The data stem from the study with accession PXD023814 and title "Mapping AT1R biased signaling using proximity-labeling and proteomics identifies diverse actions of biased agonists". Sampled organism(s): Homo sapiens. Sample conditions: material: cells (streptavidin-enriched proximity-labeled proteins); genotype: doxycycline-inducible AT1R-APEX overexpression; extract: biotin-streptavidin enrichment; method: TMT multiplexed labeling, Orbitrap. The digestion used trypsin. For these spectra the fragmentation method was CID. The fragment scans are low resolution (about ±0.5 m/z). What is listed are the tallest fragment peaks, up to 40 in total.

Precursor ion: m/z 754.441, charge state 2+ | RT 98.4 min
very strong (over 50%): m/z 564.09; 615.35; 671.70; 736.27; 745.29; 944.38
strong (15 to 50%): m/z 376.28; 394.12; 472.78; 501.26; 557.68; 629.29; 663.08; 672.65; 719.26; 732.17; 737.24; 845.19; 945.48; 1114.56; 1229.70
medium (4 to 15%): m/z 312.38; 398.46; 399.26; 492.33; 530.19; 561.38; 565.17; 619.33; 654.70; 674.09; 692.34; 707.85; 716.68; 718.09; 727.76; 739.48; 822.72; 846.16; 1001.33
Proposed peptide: (tmt)-NIFQLVGLDLF [near certain]
Modifications: a TMT 6/10/11-plex tag on the N-terminus; Monoisotopic mass: 1506.8649 Da; Intensity explained: 35%; Measured neutral mass: 1506.867 Da; Cleavage: one end was not made by the enzyme; Residues the ladder does not order: N1-Q4, L10-F11
Ions assigned: {"b(6)": 944.38, "y(5)": 564.09, "prec-H2O 2+": 745.29, "b(8)": 1114.56, "y(6)": 663.08, "y(3)": 394.12, "b(5)": 845.19, "b(6) isotope": 945.48, "b(4)": 732.17, "b(9)": 1229.70, "b(7)": 1001.33, "y(5) isotope": 565.17, "b(5) isotope": 846.16}